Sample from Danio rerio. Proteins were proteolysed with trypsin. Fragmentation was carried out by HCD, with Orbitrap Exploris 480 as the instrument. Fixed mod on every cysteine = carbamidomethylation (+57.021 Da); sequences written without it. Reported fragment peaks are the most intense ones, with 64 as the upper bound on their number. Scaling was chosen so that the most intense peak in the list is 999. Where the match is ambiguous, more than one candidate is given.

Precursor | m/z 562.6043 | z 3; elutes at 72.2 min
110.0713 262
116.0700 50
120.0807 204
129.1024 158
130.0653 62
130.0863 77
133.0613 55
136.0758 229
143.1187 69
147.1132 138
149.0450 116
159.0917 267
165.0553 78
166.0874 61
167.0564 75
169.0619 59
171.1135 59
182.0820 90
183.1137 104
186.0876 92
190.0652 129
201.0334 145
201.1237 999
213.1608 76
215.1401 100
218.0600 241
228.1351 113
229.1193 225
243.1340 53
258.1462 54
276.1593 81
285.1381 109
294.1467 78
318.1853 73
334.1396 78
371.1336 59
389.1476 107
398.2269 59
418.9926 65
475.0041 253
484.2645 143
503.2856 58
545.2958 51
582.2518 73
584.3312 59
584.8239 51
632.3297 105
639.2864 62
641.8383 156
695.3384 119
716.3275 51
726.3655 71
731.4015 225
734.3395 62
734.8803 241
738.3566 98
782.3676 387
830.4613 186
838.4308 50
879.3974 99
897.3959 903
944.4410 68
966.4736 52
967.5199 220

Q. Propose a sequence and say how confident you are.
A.
* GCWDSIHVVEVQEK 99%

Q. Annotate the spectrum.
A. 110.0713 -> H immonium | 129.1024 -> y1-H2O | 130.0863 -> y1-NH3 | 147.1132 -> y1 | 159.0917 -> W immonium | 190.0652 -> a2 | 218.0600 -> b2 | 258.1462 -> y2-H2O | 276.1593 -> y2 | 389.1476 -> internal-WDS | 484.2645 -> y8^2 | 503.2856 -> y4 | 584.3312 -> y10^2 | 632.3297 -> y5 | 641.8383 -> y11^2 | 726.3655 -> y12-NH3^2 | 731.4015 -> y6 | 734.8803 -> y12^2 | 830.4613 -> y7 | 967.5199 -> y8

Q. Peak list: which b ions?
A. b2.

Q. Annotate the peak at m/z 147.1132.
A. What appears at m/z 147.1132 is y1, namely the last residue (K), charge 1+.

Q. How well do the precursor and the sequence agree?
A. m/z (calc) = 562.6032; error = +1.9 ppm.